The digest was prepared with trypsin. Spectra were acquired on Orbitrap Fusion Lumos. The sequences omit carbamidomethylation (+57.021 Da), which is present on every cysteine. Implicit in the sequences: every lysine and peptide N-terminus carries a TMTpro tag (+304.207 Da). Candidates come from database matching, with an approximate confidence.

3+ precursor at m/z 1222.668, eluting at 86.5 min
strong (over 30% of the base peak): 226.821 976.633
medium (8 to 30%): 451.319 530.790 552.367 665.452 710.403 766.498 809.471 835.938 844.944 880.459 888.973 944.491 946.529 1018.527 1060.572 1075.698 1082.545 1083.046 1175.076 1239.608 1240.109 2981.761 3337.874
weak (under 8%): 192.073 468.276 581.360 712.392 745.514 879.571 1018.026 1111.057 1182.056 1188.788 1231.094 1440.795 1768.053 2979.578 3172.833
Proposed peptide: YIEVHNPLSTTEAQFEGQEIVPITLTK, probability 99%
PTMs: only the fixed ones; Chemical formula: C154[13C]14H267N35[15N]4O51; Intensity explained: 74%; Bonds covered: 20 of 26; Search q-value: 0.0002; Measured neutral mass: 3664.982 Da
Assigned peaks: y6+ = 976.63 | b19++ isotope = 1240.11 | b6+ = 1060.57 | y4+ = 766.50 | y2+ = 552.37 | b5+ = 946.53 | b14++ = 944.49 | b16++ isotope = 1083.05 | b13++ = 880.46 | b4+ = 809.47 | y1+ = 451.32 | y7+ = 1075.70 | b3+ = 710.40 | b18++ = 1175.08 | b15++ isotope = 1018.53 | b6++ = 530.79 | b19++ = 1239.61 | b16++ = 1082.55 | y3+ = 665.45 | b12++ = 844.94 | b12-H2O++ = 835.94 | y8+ = 1188.79 | b17++ = 1111.06 | b19-NH3++ = 1231.09 | b15++ = 1018.03 | b2+ = 581.36 | b1+ = 468.28